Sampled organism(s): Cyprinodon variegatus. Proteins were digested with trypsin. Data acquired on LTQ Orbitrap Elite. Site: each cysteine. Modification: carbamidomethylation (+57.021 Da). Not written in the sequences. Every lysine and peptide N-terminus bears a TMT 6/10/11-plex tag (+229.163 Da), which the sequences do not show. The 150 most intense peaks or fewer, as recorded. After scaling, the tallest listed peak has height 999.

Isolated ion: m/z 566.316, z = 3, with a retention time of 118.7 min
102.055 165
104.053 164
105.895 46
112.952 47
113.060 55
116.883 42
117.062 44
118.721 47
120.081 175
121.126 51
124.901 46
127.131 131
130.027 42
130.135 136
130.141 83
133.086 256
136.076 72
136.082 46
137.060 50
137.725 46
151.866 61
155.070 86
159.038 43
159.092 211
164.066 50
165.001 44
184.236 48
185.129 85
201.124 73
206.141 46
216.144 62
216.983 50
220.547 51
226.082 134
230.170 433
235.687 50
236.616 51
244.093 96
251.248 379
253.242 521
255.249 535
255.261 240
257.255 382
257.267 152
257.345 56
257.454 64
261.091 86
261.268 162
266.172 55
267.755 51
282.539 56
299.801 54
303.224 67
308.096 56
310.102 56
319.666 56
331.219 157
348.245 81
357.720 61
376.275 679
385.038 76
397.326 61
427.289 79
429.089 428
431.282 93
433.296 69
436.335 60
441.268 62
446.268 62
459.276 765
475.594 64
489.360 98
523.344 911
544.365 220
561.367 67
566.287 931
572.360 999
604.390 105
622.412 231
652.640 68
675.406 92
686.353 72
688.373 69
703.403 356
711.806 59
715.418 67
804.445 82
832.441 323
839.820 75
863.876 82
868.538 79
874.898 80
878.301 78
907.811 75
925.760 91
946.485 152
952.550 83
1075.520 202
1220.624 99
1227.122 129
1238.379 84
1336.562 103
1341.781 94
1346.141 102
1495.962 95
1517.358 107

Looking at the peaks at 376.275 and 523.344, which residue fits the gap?
Difference 147.069, in line with phenylalanine (F) (residue mass 147.068).

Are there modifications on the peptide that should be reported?
No reportable modification.

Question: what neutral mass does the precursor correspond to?
From (m/z − 1.00728) × 3 we get 1695.926 Da.

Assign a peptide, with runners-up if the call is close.
TQLMENEVFK
Probability: 99%

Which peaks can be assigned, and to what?
102.055 [imm. E] | 104.053 [imm. M] | 120.081 [imm. F] | 127.131 [tag reporter] | 130.135 [tag reporter] | 130.141 [tag reporter] | 230.170 [whole tag] | 303.224 [a_1] | 331.219 [b_1] | 376.275 [y_1] | 431.282 [a_2] | 441.268 [b_2-18] | 459.276 [b_2] | 523.344 [y_2] | 544.365 [a_3] | 572.360 [b_3] | 622.412 [y_3] | 675.406 [a_4] | 703.403 [b_4] | 804.445 [a_5] | 832.441 [b_5] | 946.485 [b_6] | 1075.520 [b_7]

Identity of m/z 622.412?
m/z 622.412 is identified as y_3, representing the last 3 residues (VFK), charge 1+.

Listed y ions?
y1, y2 and y3.

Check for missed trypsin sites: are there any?
Missed sites: 0.

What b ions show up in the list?
b1, b2, b3, b4, b5, b6 and b7.